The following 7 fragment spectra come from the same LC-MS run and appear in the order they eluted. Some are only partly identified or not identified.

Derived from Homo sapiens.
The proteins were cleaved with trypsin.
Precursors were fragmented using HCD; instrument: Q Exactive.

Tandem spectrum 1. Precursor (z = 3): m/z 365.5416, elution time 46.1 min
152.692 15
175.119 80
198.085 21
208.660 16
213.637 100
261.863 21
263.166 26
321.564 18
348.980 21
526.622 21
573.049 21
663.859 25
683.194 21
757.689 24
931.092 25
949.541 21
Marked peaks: nothing assigned
Assignment: not identified

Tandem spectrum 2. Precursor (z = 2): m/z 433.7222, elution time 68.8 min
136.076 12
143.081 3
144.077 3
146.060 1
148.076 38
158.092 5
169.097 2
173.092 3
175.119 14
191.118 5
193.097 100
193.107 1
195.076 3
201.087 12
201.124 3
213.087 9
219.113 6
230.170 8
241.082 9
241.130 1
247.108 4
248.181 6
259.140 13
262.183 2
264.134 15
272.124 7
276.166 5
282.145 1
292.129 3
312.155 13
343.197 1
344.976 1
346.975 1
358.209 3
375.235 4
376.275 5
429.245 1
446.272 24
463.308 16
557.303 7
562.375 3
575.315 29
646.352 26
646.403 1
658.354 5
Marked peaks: nothing assigned
Assignment: none found

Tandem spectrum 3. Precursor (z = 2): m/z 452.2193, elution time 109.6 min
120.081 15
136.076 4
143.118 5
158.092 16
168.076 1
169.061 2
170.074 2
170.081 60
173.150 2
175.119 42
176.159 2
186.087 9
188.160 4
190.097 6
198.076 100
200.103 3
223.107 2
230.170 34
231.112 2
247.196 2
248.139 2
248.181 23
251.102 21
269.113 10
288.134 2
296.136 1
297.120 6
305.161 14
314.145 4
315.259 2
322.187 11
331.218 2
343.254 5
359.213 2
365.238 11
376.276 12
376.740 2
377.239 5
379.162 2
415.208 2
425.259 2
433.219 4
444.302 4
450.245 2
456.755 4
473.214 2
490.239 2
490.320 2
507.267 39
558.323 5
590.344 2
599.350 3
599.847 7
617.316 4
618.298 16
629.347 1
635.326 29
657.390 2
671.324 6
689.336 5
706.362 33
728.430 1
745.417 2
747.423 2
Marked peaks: nothing assigned
Assignment: no reliable match

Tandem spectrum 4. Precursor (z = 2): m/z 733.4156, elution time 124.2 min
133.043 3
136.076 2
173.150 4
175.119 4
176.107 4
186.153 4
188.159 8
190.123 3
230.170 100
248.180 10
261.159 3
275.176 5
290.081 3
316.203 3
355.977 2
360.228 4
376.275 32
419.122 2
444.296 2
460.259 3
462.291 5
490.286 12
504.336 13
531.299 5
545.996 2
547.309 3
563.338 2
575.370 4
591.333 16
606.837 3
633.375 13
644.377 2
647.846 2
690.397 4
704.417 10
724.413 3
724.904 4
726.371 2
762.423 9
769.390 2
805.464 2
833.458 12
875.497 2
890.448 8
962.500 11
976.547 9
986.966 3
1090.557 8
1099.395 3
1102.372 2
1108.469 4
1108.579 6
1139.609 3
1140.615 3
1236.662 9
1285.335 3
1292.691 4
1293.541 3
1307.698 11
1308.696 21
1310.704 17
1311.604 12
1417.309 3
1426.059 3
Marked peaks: nothing assigned
Assignment: unidentified

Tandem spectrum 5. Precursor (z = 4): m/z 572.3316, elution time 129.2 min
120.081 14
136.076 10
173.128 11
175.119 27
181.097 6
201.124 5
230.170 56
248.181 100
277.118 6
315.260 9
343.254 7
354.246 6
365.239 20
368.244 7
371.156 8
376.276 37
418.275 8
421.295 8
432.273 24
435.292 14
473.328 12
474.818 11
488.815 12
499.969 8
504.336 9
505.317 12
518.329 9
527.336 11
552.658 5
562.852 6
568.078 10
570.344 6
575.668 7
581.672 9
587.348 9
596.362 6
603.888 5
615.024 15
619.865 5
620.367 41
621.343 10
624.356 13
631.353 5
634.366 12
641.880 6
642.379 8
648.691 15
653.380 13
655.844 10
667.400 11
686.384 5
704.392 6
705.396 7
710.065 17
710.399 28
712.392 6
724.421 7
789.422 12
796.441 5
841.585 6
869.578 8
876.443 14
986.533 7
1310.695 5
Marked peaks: nothing assigned
Assignment: not identified

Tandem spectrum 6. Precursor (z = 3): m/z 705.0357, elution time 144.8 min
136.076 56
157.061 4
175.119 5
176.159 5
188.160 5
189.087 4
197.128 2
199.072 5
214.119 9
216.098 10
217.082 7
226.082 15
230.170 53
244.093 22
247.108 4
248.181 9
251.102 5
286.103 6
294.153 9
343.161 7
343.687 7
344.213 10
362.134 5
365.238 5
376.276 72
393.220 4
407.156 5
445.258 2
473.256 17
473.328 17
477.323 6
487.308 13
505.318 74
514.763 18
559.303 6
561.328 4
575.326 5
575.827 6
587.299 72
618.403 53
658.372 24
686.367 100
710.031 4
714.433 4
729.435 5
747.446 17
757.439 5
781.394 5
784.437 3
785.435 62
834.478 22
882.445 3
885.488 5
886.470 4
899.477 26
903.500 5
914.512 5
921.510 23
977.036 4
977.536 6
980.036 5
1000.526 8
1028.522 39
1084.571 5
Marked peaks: nothing assigned
Assignment: unknown

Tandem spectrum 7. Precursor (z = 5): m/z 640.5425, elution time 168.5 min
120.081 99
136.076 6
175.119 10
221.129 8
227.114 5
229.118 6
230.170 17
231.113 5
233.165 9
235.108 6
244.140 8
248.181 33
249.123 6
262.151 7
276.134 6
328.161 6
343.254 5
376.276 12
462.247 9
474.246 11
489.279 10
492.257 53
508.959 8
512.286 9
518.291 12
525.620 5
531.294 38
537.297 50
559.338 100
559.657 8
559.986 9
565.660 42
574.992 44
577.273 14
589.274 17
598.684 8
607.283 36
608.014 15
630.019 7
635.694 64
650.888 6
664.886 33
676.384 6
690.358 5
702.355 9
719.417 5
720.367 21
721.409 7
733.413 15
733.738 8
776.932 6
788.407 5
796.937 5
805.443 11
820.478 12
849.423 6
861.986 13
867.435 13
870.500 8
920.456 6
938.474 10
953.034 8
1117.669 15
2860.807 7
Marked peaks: nothing assigned
Assignment: no confident match